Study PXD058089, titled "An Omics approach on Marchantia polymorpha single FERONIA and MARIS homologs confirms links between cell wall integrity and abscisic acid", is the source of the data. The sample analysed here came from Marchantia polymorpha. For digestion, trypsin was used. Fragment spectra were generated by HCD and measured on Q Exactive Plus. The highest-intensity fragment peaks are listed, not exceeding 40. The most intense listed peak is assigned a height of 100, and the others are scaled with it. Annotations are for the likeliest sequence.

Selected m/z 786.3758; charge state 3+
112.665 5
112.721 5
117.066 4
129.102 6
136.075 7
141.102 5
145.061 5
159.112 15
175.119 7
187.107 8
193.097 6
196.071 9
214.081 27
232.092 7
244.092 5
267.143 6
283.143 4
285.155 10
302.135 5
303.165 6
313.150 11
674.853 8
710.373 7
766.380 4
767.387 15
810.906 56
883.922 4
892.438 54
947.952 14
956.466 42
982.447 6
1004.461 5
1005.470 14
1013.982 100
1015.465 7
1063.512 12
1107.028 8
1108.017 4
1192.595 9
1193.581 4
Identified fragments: 175.119 y1 +R, 766.380 y6, 982.447 y8 +SE, 1192.595 y10 +PI, 674.853 y11++ +R, 710.373 y12++ +A, 767.387 y13++ +N, 810.906 y14++ +S, 892.438 y15++ +Y, 956.466 y16++ +Q, 1013.982 y17++ +D, 1063.512 y18++ +V, 1107.028 y19++ +S, 145.061 b2 +GS, 232.092 b3 +S, 883.922 y15-NH3++, 947.952 y16-NH3++, 1005.470 y17-NH3++, 214.081 b3-H2O, 313.150 b4-H2O, 117.066 a2, 159.112 internal SV-CO, 187.107 internal SV, 244.092 internal DQ, 302.135 internal SVD, 136.075 imm Y
Likeliest peptide: GSSVDQYSNARPISENNYLSR
Estimated confidence: confident
Modified residues: none
Elemental formula: C98H153N31O37
Calculated mass: 2356.1044 Da
Error: +0.5 ppm
Intensity explained: 85%
Backbone bonds with an ion: 13 of 20
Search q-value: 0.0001
Organism: Marchantia polymorpha
Residues the ladder does not order: G1-S2, P12-I13, S14-E15, N16-S20